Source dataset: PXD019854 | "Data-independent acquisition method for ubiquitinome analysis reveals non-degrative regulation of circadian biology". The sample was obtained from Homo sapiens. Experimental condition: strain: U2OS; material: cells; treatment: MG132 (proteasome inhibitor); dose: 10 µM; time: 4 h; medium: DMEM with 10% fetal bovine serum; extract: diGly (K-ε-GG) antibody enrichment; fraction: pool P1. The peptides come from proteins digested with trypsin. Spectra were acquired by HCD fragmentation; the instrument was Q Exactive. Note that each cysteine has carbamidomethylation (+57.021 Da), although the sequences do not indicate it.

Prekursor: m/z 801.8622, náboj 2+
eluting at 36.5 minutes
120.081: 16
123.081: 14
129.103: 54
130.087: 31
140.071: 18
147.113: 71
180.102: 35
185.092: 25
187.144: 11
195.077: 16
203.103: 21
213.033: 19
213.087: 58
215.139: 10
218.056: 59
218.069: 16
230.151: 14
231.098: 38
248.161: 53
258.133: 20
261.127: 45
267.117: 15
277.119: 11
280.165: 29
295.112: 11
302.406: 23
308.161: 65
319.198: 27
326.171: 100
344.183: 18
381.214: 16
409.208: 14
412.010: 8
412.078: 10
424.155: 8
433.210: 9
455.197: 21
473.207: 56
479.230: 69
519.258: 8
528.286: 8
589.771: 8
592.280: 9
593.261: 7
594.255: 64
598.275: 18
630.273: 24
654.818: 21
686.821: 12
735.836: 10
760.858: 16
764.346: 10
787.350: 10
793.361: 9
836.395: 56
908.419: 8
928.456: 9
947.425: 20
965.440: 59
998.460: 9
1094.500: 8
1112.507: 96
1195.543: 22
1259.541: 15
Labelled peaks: 120.081 (imm. F), 129.103 (y1-H2O), 130.087 (y1-NH3), 147.113 (y1), 187.144 (internal TL-CO), 203.103 (a2), 213.087 (b2-H2O), 215.139 (internal TL), 230.151 (y2-H2O), 231.098 (b2), 248.161 (y2), 261.127 (internal LM(ox)), 267.117 (internal M(ox)F-CO), 277.119 (internal FE), 295.112 (internal M(ox)F), 319.198 (y3), 326.171 (b3-H2O), 344.183 (b3), 424.155 (internal M(ox)FE), 473.207 (b4-H2O), 479.230 (y4), 519.258 (internal FEK(gg)), 594.255 (y5), 598.275 (y9-CH4SO++), 630.273 (y9++), 654.818 (y10-CH4SO++), 686.821 (y10++), 836.395 (y6), 947.425 (y7-H2O), 965.440 (y7), 1094.500 (y8-H2O), 1112.507 (y8), 1195.543 (y9-CH4SO), 1259.541 (y9)
Peptide call: ETLM(ox)FEK(gg)DCATK
ID confidence: 99%
PTMs: oxidation on M4 and a diglycine remnant of ubiquitin on K7; Mass error: +2.1 ppm; Explained intensity: 69%; Bond coverage: 10 of 11; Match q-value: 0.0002; Source protein: NEDD4-binding protein 2 (N4BP2, Q86UW6); Protein's organism: Homo sapiens